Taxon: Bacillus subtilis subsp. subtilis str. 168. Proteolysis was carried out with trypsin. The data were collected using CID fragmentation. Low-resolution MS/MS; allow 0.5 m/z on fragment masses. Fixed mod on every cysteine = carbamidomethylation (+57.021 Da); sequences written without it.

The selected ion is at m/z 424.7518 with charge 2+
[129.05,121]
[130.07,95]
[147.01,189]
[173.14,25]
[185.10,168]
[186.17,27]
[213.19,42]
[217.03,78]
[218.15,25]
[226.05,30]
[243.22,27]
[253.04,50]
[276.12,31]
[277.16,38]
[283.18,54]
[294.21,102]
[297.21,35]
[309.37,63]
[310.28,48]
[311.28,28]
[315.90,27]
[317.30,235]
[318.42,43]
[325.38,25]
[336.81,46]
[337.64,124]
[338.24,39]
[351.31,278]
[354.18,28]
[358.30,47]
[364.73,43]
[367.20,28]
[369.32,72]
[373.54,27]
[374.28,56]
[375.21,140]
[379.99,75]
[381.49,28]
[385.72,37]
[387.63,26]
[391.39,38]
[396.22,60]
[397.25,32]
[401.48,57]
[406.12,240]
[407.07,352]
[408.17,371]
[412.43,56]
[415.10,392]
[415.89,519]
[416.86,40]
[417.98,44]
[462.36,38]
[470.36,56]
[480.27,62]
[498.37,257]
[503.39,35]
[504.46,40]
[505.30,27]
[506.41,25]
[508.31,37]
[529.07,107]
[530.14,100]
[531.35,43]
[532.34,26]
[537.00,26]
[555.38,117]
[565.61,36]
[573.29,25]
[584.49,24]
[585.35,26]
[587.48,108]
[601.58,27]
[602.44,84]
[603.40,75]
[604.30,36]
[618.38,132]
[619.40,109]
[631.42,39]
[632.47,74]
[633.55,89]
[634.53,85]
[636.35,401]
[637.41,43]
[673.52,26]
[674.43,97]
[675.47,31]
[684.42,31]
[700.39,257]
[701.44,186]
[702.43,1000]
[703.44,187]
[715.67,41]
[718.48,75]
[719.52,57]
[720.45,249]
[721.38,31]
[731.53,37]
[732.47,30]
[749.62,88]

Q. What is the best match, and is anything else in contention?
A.
1. VIREGFK (99%)

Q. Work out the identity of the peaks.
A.
- y1, 147.01
- y2, 294.21
- y5, 636.35
- y6^2, 375.21
- b2, 213.19
- b3, 369.32
- b4, 498.37
- b5, 555.38
- b6, 702.43
- y1-H2O, 129.05
- y2-NH3, 277.16
- y5-H2O, 618.38
- b6-H2O, 684.42
- a6, 674.43
- b3-H2O or y3, 351.31
- parent-H2O^2, 415.89
- y5+i, 637.41
- b6+i, 703.44

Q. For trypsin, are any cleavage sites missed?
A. 1 in total, after R3.

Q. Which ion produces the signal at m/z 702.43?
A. m/z 702.43 is labelled b6, which refers to the first 6 residues (VIREGF), charge 1+.

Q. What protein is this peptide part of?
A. 3-isopropylmalate dehydrogenase (leuB, P05645), residues 172 to 178.

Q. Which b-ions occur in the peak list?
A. b2, b3, b4, b5 and b6.